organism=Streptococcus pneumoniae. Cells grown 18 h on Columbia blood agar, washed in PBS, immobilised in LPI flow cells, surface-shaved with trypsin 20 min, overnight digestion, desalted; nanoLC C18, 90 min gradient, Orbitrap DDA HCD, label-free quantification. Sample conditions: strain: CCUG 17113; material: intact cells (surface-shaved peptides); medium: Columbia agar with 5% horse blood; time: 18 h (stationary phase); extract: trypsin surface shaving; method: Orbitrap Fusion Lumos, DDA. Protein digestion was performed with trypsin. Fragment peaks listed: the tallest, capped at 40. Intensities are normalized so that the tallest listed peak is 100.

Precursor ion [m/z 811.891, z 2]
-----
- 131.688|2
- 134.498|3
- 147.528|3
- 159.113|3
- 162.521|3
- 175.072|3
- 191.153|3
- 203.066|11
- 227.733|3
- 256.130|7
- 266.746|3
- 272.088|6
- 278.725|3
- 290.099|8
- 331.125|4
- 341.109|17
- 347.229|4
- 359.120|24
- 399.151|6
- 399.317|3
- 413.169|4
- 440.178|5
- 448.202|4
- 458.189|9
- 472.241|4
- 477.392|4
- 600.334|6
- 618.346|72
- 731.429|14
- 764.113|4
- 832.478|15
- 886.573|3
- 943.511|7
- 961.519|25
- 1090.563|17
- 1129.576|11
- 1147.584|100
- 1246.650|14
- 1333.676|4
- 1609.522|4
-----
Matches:
* SDSSVGEETLPSSSLK 0.99
Modified residues: none
Share of listed intensity explained: 80%
Specificity: one end was not made by the enzyme
Explained peaks: 175.07 is a2; 203.07 is b2; 272.09 is b3-H2O; 290.10 is b3; 347.23 is y3; 359.12 is b4-H2O; 458.19 is b5-H2O; 472.24 is int. PSSSL; 600.33 is y6-H2O; 618.35 is y6; 731.43 is y7; 832.48 is y8; 943.51 is y9-H2O; 961.52 is y9; 1090.56 is y10; 1129.58 is y11-H2O; 1147.58 is y11; 1246.65 is y12; 1333.68 is y13